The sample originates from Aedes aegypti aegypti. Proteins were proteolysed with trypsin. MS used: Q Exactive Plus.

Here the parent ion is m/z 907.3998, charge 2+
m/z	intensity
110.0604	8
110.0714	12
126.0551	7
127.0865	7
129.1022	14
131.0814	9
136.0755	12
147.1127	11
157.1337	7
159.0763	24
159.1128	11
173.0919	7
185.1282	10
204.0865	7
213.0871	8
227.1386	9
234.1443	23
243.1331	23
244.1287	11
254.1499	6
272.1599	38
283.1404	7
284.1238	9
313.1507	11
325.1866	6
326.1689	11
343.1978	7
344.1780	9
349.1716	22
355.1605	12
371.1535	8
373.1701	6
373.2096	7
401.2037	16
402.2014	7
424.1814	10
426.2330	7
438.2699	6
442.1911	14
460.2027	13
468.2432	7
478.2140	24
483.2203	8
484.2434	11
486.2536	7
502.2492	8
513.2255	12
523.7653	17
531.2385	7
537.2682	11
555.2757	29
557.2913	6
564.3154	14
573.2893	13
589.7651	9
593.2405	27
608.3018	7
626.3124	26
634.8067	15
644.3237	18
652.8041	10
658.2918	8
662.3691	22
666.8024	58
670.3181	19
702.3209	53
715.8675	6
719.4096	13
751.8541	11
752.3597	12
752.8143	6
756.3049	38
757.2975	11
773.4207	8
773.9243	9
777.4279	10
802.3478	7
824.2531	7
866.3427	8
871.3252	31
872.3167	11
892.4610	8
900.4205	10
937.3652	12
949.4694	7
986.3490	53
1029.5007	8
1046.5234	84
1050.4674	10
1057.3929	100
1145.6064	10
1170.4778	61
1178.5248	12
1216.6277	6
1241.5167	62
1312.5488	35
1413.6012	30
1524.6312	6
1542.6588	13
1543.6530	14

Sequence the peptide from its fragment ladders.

Precursor (2+) at m/z 907.3998: neutral mass 1812.785 Da.

y fragments, read from the C-terminus, starting with one water and one proton (19.018):
y1 147.1127: +128.0949 = K
y2 234.1443: +87.0316 = S
y3 349.1716: +115.0273 = D
y4 478.2140: +129.0424 = E
y5 593.2405: +115.0265 = D
y6 756.3049: +163.0644 = Y
y7 871.3252: +115.0203 = D
y8 986.3490: +115.0238 = D
y9 1057.3929: +71.0439 = A
y10 1170.4778: +113.0849 = L/I
y11 1241.5167: +71.0389 = A
y12 1312.5488: +71.0321 = A
y13 1413.6012: +101.0524 = T
Delta (MH+ - last y): 400.19 = a stretch of undetermined residues

b ions read from the N-terminal end; the starting point is a proton (1.007):
b2 159.0763: +158.0690 = a gap that fits A + S, or G + T (order open)
b3 272.1599: +113.0836 = L/I
b4 401.2037: +129.0438 = E
b5 502.2492: +101.0455 = T
b6 573.2893: +71.0401 = A
b7 644.3237: +71.0344 = A

These singly charged ions give only part of the sequence: <gap 158.0690>LETAALADDYDEDSK. L = Leu or Ile.

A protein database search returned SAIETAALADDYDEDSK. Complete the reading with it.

158.0690: SA, 158.069 by calculation
Its calculated mass is 1812.790 Da, and the precursor gives 1812.785.

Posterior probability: 0.99
Assigned peaks: y1-H2O 129.10; a2 131.08; immonium Y 136.08; y1 147.11; AI-CO internal 157.13; b2 159.08; TA internal 173.09; AI internal 185.13; y2 234.14; IE internal 243.13; TAA internal 244.13; b3-H2O 254.15; b3 272.16; y3 349.17; ETAA internal 373.17; a4 373.21; b4 401.20; y4-H2O 460.20; y4 478.21; b5-H2O 484.24; b5 502.25; b6-H2O 555.28; b6 573.29; y5 593.24; b7-H2O 626.31; b7 644.32; y6 756.30; y7 871.33; y8 986.35; y9 1057.39; y10 1170.48; y11 1241.52; y12 1312.55; y13 1413.60; y14-H2O 1524.63